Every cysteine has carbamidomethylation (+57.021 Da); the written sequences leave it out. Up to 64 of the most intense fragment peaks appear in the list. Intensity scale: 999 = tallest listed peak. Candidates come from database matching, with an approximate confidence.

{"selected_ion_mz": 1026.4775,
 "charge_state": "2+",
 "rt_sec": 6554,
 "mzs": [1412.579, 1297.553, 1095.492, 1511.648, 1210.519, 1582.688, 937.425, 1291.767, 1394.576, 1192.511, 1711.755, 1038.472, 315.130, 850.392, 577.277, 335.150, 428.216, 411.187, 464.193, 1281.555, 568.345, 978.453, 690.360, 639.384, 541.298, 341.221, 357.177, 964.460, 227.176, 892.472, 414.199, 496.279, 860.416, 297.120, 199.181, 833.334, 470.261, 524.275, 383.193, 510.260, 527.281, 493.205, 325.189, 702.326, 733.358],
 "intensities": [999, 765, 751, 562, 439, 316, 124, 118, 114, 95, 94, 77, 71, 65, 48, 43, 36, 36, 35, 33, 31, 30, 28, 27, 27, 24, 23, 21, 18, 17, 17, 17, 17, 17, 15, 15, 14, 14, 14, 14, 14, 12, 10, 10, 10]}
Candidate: LLNEAVDSN[+0.9840]GTSCLLECR
Confidence: 99%
Mods: deamidation on N9; Calculated monoisotopic mass: 2050.9300 Da; Error: +5.1 ppm; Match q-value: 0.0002; Species: Toxoplasma gondii
Interpreted peaks: 199.18 = a2 | 227.18 = b2 | 297.12 = int NEA-H2O | 315.13 = int NEA | 335.15 = y2 | 341.22 = b3 | 357.18 = int LNE | 414.20 = int NEAV | 428.22 = int LNEA | 464.19 = y3 | 470.26 = b4 | 524.28 = b5-NH3 | 541.30 = b5 | 577.28 = y4 | 690.36 = y5 | 850.39 = y6 | 937.43 = y7 | 1038.47 = y8 | 1095.49 = y9 | 1192.51 = y10-H2O | 1210.52 = y10 | 1297.55 = y11 | 1394.58 = y12-H2O | 1412.58 = y12 | 1511.65 = y13 | 1582.69 = y14

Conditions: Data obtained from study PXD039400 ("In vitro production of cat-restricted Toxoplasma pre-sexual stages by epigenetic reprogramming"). Species listed for the study: Homo sapiens and Toxoplasma gondii RH. Sample conditions: strain: RH AP2XII-1 mAID / AP2XI-2 mAID; material: infected human foreskin fibroblast cells; genotype: AP2XII-1 and AP2XI-2 conditional double knockdown (auxin-inducible degron); treatment: indole-3-acetic acid (AP2 depletion); time: 48 h; medium: DMEM with 10% fetal bovine serum. Enzyme used for proteolysis: trypsin. Recorded on Q Exactive HF.